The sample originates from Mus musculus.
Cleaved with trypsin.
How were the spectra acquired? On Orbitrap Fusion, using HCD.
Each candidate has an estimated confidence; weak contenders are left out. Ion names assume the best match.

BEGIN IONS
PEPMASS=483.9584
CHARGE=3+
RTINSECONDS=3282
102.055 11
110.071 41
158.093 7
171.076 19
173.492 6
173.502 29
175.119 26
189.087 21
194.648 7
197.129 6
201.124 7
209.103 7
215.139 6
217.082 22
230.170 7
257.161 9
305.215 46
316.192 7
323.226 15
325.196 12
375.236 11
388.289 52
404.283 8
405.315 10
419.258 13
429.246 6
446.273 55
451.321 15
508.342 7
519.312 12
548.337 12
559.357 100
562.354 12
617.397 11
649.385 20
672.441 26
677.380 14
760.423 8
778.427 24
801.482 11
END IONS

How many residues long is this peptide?
10 residues.

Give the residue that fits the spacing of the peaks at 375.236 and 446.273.
Subtraction gives 71.037, which matches the residue mass of alanine (A) (71.037).

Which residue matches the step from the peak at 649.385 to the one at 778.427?
The gap is 129.042, which matches glutamate (E), residue mass 129.043.

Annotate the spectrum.
| m/z | ion |
|---|---|
| 175.119 | y1 +R |
| 375.236 | y3 +TV |
| 446.273 | y4 +A |
| 559.357 | y5 +I |
| 672.441 | y6 +L |
| 801.482 | y7 +E |
| 617.397 | y8^2 +K(+304.21) |
| 217.082 | b2 +TD |
| 649.385 | b3 +K(+304.21) |
| 325.196 | b3^2 |
| 778.427 | b4 +E |
| 158.093 | y1-NH3 |
| 257.161 | y2-NH3 |
| 429.246 | y4-NH3 |
| 316.192 | b3-H2O^2 |
| 760.423 | b4-H2O |
| 189.087 | a2 |
| 201.124 | internal TV |
| 548.337 | internal DK(+304.21) |
| 562.354 | internal K(+304.21)E |
| 677.380 | internal DK(+304.21)E |
| 102.055 | imm(E) |
| 305.215 | tag ion |

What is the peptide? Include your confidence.
TDK(+304.21)ELIATVR
Probability: 99%

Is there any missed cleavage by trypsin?
The sequence shows 1: after K3.

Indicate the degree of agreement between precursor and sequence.
Computed m/z 483.9581, giving +0.7 ppm error.